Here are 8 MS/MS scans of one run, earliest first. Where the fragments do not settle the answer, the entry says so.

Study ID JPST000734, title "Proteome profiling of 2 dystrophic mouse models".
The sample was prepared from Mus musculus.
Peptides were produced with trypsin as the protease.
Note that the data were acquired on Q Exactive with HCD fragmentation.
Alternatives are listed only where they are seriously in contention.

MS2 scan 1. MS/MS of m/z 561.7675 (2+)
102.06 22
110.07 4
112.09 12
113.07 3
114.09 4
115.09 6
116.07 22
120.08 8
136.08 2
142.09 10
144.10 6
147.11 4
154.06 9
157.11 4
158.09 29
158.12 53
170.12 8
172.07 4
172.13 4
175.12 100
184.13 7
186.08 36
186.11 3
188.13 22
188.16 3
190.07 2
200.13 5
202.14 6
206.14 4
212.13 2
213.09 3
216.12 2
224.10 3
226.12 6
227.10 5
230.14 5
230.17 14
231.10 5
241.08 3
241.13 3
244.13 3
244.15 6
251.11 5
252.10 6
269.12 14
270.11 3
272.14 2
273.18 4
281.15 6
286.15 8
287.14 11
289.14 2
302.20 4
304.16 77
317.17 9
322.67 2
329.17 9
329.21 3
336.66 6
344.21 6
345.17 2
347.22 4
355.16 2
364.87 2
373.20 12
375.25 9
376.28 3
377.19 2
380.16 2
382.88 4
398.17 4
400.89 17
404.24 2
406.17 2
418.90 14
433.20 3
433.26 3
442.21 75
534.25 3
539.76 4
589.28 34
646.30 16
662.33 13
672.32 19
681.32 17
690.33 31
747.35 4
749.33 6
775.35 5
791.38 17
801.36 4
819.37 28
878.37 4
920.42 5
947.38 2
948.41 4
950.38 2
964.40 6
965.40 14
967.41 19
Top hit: [TMT6plex]-D[Dehydrated]DFTEER
Posterior probability: 0.45
Close rivals: [TMT6plex]-DD[Dehydrated]FTEER (prob. 0.45)
Localization is not certain.
Ion assignments for the first candidate:
- 175.12: y1
- 304.16: y2
- 442.21: b2
- 589.28: b3
- 690.33: b4
- 158.09: y1-NH3
- 819.37: b5
- 102.06: imm. E
- 672.32: b4-H2O
- 791.38: a5
- 681.32: y5
- 230.17: intact tag
- 662.33: a4
- 112.09: imm. R-NH3
- 287.14: y2-NH3
- 286.15: y2-H2O
- 120.08: imm. F
- 920.42: a6
- 231.10: int. TE
- 801.36: b5-H2O
- 948.41: b6
- 157.11: y1-H2O
- 534.25: y4
- 433.20: y3
- 213.09: int. TE-H2O

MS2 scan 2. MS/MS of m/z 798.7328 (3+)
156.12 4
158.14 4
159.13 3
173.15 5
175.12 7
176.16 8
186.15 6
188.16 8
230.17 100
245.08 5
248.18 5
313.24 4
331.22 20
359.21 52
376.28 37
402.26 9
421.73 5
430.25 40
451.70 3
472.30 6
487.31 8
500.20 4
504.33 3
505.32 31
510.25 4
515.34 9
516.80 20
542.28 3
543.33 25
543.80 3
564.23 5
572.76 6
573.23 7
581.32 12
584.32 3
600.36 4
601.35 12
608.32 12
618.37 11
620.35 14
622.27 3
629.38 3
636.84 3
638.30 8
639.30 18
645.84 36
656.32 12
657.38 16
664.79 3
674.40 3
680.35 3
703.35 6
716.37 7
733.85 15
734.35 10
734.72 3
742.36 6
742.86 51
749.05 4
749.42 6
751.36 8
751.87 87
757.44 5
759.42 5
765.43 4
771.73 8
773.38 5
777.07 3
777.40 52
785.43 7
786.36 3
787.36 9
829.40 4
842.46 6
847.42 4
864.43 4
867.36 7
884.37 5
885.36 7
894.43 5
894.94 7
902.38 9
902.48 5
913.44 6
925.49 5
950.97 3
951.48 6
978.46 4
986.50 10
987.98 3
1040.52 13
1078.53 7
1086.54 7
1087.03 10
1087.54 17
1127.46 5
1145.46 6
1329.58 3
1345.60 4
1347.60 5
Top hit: [TMT6plex]-EAINQGM[Oxidation]DEELE[Methyl]RDEK[TMT6plex]
Posterior probability: 0.90
Ion assignments:
- 230.17: intact tag
- 359.21: b1
- 777.40: parent-CH4SO+++
- 430.25: b2
- 376.28: y1
- 645.84: y8++
- 505.32: y2
- 543.33: b3
- 331.22: a1
- 516.80: y6++
- 657.38: b4
- 620.35: y3
- 1040.52: b8-CH4SO
- 581.32: y7++
- 515.34: a3
- 402.26: a2
- 487.31: y2-H2O
- 785.43: b5
- 842.46: b6
- 703.35: y9++
- 902.48: y5-NH3
- 759.42: y4-NH3
- 757.44: a5
- 925.49: b7-CH4SO
- 636.84: y8-H2O++
- 629.38: a4

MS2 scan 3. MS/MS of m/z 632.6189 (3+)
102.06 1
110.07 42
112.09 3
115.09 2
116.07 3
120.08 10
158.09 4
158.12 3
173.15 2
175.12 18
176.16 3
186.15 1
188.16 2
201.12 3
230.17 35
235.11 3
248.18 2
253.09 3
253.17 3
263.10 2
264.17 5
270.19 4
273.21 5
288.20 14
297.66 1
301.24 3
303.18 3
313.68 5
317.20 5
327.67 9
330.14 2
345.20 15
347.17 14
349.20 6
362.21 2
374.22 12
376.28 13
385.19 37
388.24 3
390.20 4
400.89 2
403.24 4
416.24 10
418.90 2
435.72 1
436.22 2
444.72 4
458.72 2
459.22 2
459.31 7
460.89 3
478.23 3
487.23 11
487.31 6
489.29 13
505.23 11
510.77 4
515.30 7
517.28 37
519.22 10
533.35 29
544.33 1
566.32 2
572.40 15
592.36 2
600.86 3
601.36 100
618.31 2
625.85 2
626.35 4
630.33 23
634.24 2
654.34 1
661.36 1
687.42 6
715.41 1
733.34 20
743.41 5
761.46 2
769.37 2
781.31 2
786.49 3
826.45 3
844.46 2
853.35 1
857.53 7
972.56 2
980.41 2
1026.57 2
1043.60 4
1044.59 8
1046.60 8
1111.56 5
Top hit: [TMT6plex]-SGE[Methyl]HDFGAAFDGDGDR
Posterior probability: 0.90
Ion assignments:
- 110.07: imm. H
- 517.28: b3
- 385.19: b5++
- 230.17: intact tag
- 175.12: y1
- 347.17: y3
- 489.29: a3
- 374.22: b2
- 487.23: b7++
- 120.08: imm. F
- 519.22: y5
- 327.67: b4++
- 317.20: b1
- 158.09: y1-NH3
- 626.35: a4
- 478.23: b7-H2O++
- 112.09: imm. R-NH3
- 781.31: y7
- 980.41: y10
- 634.24: y6
- 459.22: b6++ M+1
- 458.72: b6++
- 769.37: b5
- 330.14: y3-NH3
- 654.34: b4

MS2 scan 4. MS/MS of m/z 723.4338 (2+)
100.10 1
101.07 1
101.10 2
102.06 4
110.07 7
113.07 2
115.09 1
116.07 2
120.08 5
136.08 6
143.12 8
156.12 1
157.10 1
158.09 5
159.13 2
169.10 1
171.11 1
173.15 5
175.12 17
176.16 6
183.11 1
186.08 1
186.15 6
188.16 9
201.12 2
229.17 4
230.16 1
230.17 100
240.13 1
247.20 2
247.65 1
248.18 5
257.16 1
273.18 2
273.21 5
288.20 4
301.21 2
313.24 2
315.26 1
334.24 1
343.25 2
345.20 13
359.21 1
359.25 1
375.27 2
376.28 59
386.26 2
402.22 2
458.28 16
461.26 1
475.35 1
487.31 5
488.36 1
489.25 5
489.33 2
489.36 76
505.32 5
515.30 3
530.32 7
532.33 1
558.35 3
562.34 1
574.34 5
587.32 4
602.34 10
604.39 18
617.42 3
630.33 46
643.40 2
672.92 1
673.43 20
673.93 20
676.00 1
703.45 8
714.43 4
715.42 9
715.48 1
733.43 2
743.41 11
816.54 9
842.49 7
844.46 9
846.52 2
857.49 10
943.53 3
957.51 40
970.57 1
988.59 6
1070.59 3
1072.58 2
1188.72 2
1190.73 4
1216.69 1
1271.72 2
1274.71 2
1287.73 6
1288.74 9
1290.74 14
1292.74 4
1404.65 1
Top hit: [TMT6plex]-K[Succinyl]GDIVDIK[TMT6plex]
Posterior probability: 0.90
Ion assignments:
- 230.17: intact tag
- 489.36: y2
- 376.28: y1
- 630.33: b3
- 957.51: b6
- 604.39: y3
- 458.28: b1
- 743.41: b4
- 602.34: a3
- 715.42: a4
- 816.54: y5
- 703.45: y4
- 842.49: b5
- 988.59: y7
- 487.31: a2
- 714.43: parent-H2O++
- 1070.59: b7
- 515.30: b2
- 970.57: y7-H2O
- 359.25: y1-NH3

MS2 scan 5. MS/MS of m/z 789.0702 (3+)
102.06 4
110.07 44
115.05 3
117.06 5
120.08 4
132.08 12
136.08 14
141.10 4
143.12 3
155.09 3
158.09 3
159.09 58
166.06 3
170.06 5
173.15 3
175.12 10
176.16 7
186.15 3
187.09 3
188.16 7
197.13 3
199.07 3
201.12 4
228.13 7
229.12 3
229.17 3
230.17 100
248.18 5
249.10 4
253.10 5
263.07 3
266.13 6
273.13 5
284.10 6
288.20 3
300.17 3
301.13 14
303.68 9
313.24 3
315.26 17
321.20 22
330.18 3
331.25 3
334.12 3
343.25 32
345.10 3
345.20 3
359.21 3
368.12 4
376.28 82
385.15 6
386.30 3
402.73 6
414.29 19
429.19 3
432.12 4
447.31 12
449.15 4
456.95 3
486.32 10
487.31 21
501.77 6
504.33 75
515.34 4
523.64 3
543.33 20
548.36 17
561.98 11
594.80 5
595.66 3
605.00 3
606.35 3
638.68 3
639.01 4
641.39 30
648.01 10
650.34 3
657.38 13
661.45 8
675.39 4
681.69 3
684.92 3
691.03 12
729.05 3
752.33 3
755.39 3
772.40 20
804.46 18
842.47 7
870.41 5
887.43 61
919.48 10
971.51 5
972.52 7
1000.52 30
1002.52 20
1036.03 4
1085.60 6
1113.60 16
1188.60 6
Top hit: [TMT6plex]-IAENN[Deamidated]DLLWM[Oxidation]DYHQK[TMT6plex]
Posterior probability: 0.95
Ion assignments:
- 230.17: intact tag
- 376.28: y1
- 504.33: y2
- 887.43: b6
- 159.09: imm. W
- 110.07: imm. H
- 343.25: b1
- 641.39: y3
- 1000.52: b7
- 321.20: y3++
- 487.31: y2-NH3
- 1002.52: y6-CH4SO
- 772.40: b5
- 543.33: b3
- 414.29: b2
- 804.46: y4
- 315.26: a1
- 1113.60: b8
- 301.13: int. YH
- 136.08: imm. Y
- 657.38: b4
- 486.32: y2-H2O
- 919.48: y5
- 972.52: a7
- 266.13: int. HQ
- 402.73: y4++
- 1188.60: y7-CH4SO
- 1085.60: a8
- 273.13: int. YH-CO
- 870.41: b6-NH3
- 102.06: imm. E
- 515.34: a3
- 201.12: int. DL-CO
- 449.15: int. WM[Oxidation]D
- 229.12: int. DL
- 300.17: int. LW
- 429.19: int. YHQ
- 386.30: a2
- 334.12: int. WM[Oxidation]
- 263.07: int. M[Oxidation]D
- 345.10: int. NN[Deamidated]D

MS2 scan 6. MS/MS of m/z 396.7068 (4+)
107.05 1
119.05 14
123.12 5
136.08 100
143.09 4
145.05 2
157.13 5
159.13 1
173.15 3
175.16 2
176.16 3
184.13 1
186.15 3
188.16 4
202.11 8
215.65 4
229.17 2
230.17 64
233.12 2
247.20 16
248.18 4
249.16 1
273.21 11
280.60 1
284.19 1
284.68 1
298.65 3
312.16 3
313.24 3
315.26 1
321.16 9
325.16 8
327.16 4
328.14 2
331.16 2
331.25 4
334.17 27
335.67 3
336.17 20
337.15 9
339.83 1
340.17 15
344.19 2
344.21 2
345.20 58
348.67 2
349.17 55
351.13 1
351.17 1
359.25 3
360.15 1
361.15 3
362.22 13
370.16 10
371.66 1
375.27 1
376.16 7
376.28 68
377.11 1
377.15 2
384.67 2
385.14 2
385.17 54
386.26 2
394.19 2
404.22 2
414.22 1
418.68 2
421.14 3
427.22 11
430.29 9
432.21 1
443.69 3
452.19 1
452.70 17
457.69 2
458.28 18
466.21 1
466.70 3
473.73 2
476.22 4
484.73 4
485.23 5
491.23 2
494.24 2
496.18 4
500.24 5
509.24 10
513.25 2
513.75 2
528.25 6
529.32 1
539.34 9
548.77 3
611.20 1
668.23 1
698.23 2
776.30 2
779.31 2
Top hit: [TMT6plex]-DIASDYLYK[TMT6plex], carrying a calcium ion in place of two protons (+37.947 Da) at an undetermined site
Posterior probability: 0.90
Ion assignments:
- 136.08: imm. Y
- 376.28: y1
- 230.17: intact tag
- 345.20: b1
- 458.28: b2
- 539.34: y2
- 430.29: a2
- 528.25: y6++
- 485.23: y5++ M+1
- 484.73: y5++
- 476.22: y5-NH3++
- 359.25: y1-NH3
- 529.32: b3

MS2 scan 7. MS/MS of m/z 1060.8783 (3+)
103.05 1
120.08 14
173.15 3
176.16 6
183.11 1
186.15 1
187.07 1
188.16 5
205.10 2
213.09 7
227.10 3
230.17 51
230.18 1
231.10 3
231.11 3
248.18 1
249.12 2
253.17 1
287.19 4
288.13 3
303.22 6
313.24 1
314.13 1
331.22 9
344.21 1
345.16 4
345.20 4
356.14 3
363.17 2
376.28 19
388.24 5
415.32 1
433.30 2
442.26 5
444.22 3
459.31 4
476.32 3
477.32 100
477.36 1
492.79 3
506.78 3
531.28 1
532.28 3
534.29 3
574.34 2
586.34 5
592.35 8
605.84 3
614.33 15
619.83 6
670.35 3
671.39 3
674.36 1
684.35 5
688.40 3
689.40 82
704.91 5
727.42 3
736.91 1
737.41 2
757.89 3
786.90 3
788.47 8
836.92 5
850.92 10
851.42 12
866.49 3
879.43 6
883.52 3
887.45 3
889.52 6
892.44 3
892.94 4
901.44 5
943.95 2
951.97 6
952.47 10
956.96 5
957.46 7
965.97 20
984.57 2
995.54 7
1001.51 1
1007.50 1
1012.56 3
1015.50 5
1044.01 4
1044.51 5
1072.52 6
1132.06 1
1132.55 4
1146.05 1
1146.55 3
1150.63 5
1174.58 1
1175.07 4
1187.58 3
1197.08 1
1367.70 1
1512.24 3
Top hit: [TMT6plex]-TGPEIREPEEFGETEVGGFTVPDTK[TMT6plex] isolated at M+1
Posterior probability: 0.99
Ion assignments:
- 477.32: y2
- 689.40: y4
- 230.17: intact tag
- 965.97: b15++
- 376.28: y1
- 614.33: b4
- 120.08: imm. F
- 851.42: b13++ M+1
- 850.92: b13++
- 331.22: b1
- 788.47: y5
- 592.35: y3
- 957.46: b15-H2O++ M+1
- 995.54: b7-NH3
- 213.09: int. PD
- 1072.52: b18++
- 619.83: b9++
- 889.52: y6
- 303.22: a1
- 388.24: b2
- 1044.51: b17++ M+1
- 901.44: b14++
- 1015.50: b16++
- 442.26: b6++
- 684.35: b10++
- 956.96: b15-H2O++
- 1150.63: y9
- 586.34: a4
- 459.31: y2-H2O
- 345.20: y4++
- 1044.01: b17++
- 892.94: b14-NH3++
- 231.11: int. FT-H2O
- 727.42: b5
- 231.10: int. ET
- 866.49: b6-NH3
- 227.10: int. PE
- 1187.58: b20-H2O++
- 356.14: int. EPE
- 1012.56: b7
- 883.52: b6
- 892.44: b14-H2O++
- 671.39: y4-H2O
- 757.89: b11++
- 506.78: b7++
- 1146.55: b19++ M+1
- 574.34: y3-H2O
- 205.10: int. FG
- 249.12: int. FT
- 363.17: int. GGFT
- 984.57: a7
- 187.07: int. GE
- 1367.70: b10
- 1146.05: b19++
- 314.13: int. PDT

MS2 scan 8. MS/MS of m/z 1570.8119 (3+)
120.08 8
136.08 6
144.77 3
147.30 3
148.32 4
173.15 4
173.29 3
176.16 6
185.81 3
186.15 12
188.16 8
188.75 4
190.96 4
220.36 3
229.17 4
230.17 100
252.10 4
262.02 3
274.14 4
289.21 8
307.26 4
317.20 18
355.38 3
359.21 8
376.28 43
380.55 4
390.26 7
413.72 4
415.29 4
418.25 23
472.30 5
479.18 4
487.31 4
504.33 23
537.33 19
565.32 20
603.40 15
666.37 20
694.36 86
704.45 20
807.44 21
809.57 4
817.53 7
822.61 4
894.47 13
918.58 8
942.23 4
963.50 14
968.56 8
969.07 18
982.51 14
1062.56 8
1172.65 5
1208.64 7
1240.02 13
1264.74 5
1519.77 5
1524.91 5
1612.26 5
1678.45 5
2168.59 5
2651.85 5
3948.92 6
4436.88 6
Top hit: [TMT6plex]-STFEISSVQASDEGNYSVVVENSDGK[TMT6plex]QEAQFTLTVQK[TMT6plex] isolated at M+1
Posterior probability: 0.85
Ion assignments:
- 230.17: intact tag
- 694.36: b4
- 376.28: y1
- 418.25: b2
- 504.33: y2
- 807.44: b5
- 704.45: y4
- 565.32: b3
- 666.37: a4
- 537.33: a3
- 317.20: b1
- 969.07: y13++ M+1
- 603.40: y3
- 963.50: b7-H2O
- 894.47: b6
- 918.58: y6
- 1062.56: b8-H2O
- 120.08: imm. F
- 968.56: y13++
- 289.21: a1
- 817.53: y5
- 390.26: a2
- 1208.64: b9
- 136.08: imm. Y
- 1264.74: y9
- 487.31: y2-NH3
- 415.29: int. GK[TMT6plex]
- 274.14: int. SSV